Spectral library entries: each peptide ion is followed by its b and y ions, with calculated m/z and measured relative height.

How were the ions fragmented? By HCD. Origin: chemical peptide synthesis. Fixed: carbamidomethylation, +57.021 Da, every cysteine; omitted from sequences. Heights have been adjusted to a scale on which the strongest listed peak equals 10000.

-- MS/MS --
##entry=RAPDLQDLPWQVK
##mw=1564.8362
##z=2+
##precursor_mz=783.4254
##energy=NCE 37
147.113 = 1400 y1
228.146 = 400 b2
246.181 = 1200 y2
341.188 = 300 b6 2+
374.240 = 500 y3
398.701 = 700 b7 2+
440.225 = 2600 b4
455.243 = 500 b8 2+
503.769 = 300 b9 2+
553.309 = 600 b5
560.319 = 300 y4
596.809 = 200 b10 2+
657.372 = 900 y5
660.838 = 200 b11 2+
681.368 = 500 b6
770.456 = 400 y6
796.395 = 10000 b7
909.479 = 5200 b8
1006.532 = 100 b9
1126.625 = 100 y9
1192.611 = 1400 b10
1320.670 = 800 b11
1419.738 = 100 b12

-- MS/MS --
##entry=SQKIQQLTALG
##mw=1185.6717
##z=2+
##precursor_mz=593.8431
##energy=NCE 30
189.123 = 10000 y2
216.098 = 4500 b2
260.160 = 2100 y3
344.193 = 1801 b3
357.201 = 1300 b6 2+
361.208 = 1000 y4
413.743 = 1500 b7 2+
457.277 = 2000 b4
464.267 = 4500 b8 2+
474.292 = 600 y5
499.785 = 4399 b9 2+
556.327 = 900 b10 2+
585.336 = 2800 b5
602.351 = 600 y6
713.394 = 3401 b6
730.409 = 400 y7
826.478 = 3201 b7
927.526 = 1500 b8
971.588 = 1200 y9
998.563 = 7700 b9

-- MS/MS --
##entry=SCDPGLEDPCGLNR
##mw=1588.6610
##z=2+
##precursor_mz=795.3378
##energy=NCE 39
175.119 = 1000 y1
248.070 = 600 b2
289.162 = 300 y2
363.097 = 400 b3
459.267 = 500 y4
619.298 = 300 y5
716.351 = 10000 y6
831.378 = 600 y7
960.420 = 600 y8
1073.504 = 200 y9
1130.526 = 600 y10
1227.579 = 900 y11

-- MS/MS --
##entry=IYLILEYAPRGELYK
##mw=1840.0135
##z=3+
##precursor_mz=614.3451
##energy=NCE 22
277.155 = 2000 b2
390.239 = 900 b3
467.261 = 100 y8 2+
503.323 = 300 b4
548.793 = 300 y9 2+
613.314 = 900 y10 2+
669.856 = 3000 y11 2+
726.398 = 3501 y12 2+
782.940 = 10000 y13 2+
864.472 = 2100 y14 2+

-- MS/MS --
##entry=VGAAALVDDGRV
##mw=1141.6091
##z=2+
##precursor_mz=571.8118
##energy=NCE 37
118.086 = 600 y1
157.097 = 9199 b2
228.134 = 10000 b3
299.171 = 2600 b4
331.209 = 500 y3
370.208 = 1100 b5
387.211 = 200 y7 2+
446.236 = 300 y4
513.272 = 300 b11 2+
561.263 = 400 y5
660.331 = 9600 y6
773.415 = 9702 y7
844.452 = 8799 y8
915.489 = 4700 y9
986.527 = 1300 y10
1025.537 = 300 b11
1043.548 = 3799 y11

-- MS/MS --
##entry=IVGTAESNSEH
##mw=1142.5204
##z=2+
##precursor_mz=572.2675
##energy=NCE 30
156.077 = 800 y1
213.160 = 3501 b2
270.181 = 400 b3
285.119 = 400 y2
372.151 = 400 y3
486.194 = 500 y4
515.725 = 400 y10 2+
573.226 = 1600 y5
702.269 = 1300 y6
773.306 = 2100 y7
874.354 = 700 y8
931.375 = 10000 y9
1030.444 = 900 y10

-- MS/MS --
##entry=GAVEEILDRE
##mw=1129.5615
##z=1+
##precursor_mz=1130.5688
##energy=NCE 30
228.134 = 400 b3
304.162 = 10000 y2
357.177 = 1000 b4
486.219 = 2600 b5
532.273 = 600 y4
599.304 = 2500 b6
645.357 = 2900 y5
712.388 = 700 b7
774.399 = 3101 y6
983.516 = 2100 b9

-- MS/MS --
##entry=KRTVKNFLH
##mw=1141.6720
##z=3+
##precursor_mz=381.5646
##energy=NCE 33
156.077 = 10000 y1
269.161 = 1400 y2
285.203 = 300 b2
307.211 = 200 b5 2+
364.232 = 400 b6 2+
386.251 = 300 b3
416.229 = 500 y3
437.767 = 400 b7 2+
485.319 = 1300 b4
530.272 = 600 y4
613.414 = 500 b5
658.367 = 200 y5
727.457 = 200 b6

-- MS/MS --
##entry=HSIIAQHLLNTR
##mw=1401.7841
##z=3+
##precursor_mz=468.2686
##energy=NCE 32
175.119 = 1100 y1
225.098 = 2900 b2
261.655 = 200 b5 2+
276.167 = 500 y2
338.182 = 1200 b3
377.222 = 3601 y6 2+
390.210 = 2200 y3
394.214 = 3401 b7 2+
441.251 = 100 y7 2+
450.756 = 800 b8 2+
451.266 = 1801 b4
476.770 = 1400 y8 2+
503.294 = 10000 y4
507.298 = 100 b9 2+
522.303 = 1700 b5
533.312 = 1600 y9 2+
564.320 = 100 b10 2+
589.854 = 800 y10 2+
616.378 = 9102 y5
650.362 = 4399 b6
753.437 = 4399 y6
787.421 = 300 b7
881.495 = 1100 y7
952.532 = 1801 y8
1065.616 = 500 y9

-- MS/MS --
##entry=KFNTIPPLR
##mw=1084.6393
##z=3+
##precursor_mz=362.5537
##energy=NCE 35
175.119 = 2700 y1
193.132 = 100 y3 2+
241.658 = 1200 y4 2+
276.171 = 400 b2
288.203 = 500 y2
385.256 = 3101 y3
390.214 = 600 b3
482.309 = 10000 y4
491.261 = 1600 b4

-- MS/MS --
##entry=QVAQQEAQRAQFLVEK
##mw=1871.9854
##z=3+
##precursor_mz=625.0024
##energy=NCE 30
147.113 = 1600 y1
228.134 = 1400 b2
276.155 = 1801 y2
299.171 = 1200 b3
375.224 = 1000 y3
427.230 = 200 b4
488.308 = 400 y4
495.790 = 600 y8 2+
520.268 = 500 b9 2+
559.819 = 700 y9 2+
595.338 = 2400 y10 2+
635.376 = 400 y5
659.859 = 3501 y11 2+
684.331 = 1600 b6
723.889 = 5898 y12 2+
787.918 = 2500 y13 2+
823.436 = 10000 y14 2+
834.472 = 300 y7
863.947 = 200 b15 2+
872.971 = 600 y15 2+

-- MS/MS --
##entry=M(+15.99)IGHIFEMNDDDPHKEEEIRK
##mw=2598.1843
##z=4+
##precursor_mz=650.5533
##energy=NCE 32
147.113 = 1053 y1
416.298 = 1053 y3
422.705 = 526 b7 2+
455.207 = 1053 b4
534.793 = 1578 y8 2+
568.291 = 1053 b5
583.320 = 10000 y9 2+
640.833 = 526 y10 2+
674.383 = 526 y5
698.347 = 1578 y11 2+
715.360 = 1053 b6
755.860 = 2106 y12 2+
803.426 = 1578 y6
812.882 = 3684 y13 2+
818.367 = 526 b20 3+
844.402 = 2632 b7
878.402 = 2106 y14 2+
931.521 = 1578 y7
1165.632 = 1053 y9

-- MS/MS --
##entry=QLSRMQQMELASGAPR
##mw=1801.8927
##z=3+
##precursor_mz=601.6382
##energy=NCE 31
175.119 = 800 y1
242.150 = 700 b2
244.135 = 300 y5 2+
272.172 = 1100 y2
343.209 = 200 y3
372.695 = 600 b6 2+
400.230 = 3401 y4
436.724 = 1300 b7 2+
487.262 = 8799 y5
502.244 = 400 b8 2+
558.299 = 10000 y6
566.766 = 1500 b9 2+
616.324 = 900 b5
671.383 = 5801 y7
744.382 = 1300 b6
781.382 = 4500 y14 2+
800.426 = 4199 y8
837.924 = 1300 y15 2+
872.441 = 1700 b7
931.467 = 1899 y9
1003.481 = 800 b8
1059.525 = 300 y10
1132.524 = 1700 b9